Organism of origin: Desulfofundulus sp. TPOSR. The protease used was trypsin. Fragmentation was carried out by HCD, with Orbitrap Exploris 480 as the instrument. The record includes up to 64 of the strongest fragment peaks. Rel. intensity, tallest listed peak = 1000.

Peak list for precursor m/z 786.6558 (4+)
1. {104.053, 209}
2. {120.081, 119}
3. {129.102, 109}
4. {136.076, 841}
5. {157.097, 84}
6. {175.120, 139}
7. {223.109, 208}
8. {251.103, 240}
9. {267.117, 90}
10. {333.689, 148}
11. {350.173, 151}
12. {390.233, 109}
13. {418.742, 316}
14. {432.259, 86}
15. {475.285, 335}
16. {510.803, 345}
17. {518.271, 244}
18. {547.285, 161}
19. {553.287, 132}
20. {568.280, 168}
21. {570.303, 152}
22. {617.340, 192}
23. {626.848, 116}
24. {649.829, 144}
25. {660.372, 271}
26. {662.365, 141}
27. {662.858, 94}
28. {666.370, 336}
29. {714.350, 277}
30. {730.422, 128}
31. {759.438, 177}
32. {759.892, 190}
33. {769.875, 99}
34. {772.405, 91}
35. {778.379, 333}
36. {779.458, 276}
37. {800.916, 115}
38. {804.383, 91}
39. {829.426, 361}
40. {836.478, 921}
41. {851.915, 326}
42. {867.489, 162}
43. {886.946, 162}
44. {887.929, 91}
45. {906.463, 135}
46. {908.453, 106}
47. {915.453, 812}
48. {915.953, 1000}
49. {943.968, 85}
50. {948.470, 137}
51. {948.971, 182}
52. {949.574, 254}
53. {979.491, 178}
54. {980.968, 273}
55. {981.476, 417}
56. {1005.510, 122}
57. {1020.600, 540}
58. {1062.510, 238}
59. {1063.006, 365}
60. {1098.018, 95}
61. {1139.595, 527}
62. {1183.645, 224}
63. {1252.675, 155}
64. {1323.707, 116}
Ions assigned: 175.120 [y1], 867.489 [y8], 1139.595 [y11], 570.303 [y11++], 1252.675 [y12], 626.848 [y12++], 1323.707 [y13], 662.365 [y13++], 772.405 [y15++], 800.916 [y16++], 829.426 [y17++], 886.946 [y18++], 915.453 [y19++], 980.968 [y20++], 1062.510 [y21++], 1098.018 [y22++], 553.287 [b5], 666.370 [b6], 333.689 [b6++], 779.458 [b7], 390.233 [b7++], 836.478 [b8], 418.742 [b8++], 475.285 [b9++], 1020.600 [b10], 510.803 [b10++], 104.053 [imm. M], 136.076 [imm. Y], 915.953 [y19++ 13C], 981.476 [y20++ 13C], 1063.006 [y21++ 13C]
Call: RANPNLIGIAYMGDGGGYAIGSQH[+15.9949]LVNAAAR
Match confidence: 99%
Modified residues: oxidation on H24
Theoretical neutral mass: 3142.5730 Da
Mass error: +6.7 ppm
Share of listed intensity explained: 64%
Backbone bonds with an ion: 17 of 30
Observed mass: 3142.594 Da
Order not fixed by the main ion series: R1-N5, G17-Y18, G21-Q23, H24-A30